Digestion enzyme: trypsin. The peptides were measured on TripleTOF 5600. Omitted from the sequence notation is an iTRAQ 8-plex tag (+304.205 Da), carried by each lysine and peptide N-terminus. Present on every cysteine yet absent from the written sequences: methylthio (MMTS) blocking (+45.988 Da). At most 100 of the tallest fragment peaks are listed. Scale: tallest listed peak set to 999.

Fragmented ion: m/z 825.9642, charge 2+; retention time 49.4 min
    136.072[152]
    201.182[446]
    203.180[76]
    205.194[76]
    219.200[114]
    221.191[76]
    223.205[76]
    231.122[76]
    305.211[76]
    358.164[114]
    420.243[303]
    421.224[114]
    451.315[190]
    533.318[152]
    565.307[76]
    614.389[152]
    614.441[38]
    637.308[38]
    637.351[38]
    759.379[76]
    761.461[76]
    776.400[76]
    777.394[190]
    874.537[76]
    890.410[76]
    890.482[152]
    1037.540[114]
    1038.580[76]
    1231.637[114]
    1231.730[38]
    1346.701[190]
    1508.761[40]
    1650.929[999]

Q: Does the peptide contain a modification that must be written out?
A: None to report.

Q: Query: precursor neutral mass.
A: With 1.00728 as the proton mass, (m/z − 1.00728) × 2 = 1649.914 Da.

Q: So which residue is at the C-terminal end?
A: That is lysine (K).

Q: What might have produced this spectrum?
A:
#1 DLEDLFYK	99%

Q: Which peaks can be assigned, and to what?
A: LED internal = 358.164, b1 = 420.243, y1 = 451.315, b2 = 533.318, y2 = 614.389, b4-18 = 759.379, y3 = 761.461, b4 = 777.394, y4 = 874.537, b5 = 890.482, b6 = 1037.540, precursor = 1650.929

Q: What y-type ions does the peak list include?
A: y1, y2, y3 and y4.

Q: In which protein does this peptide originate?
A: Serine/arginine-rich splicing factor 9 (SRSF9, Q13242), residues 29 to 36.

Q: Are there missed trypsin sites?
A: None were missed.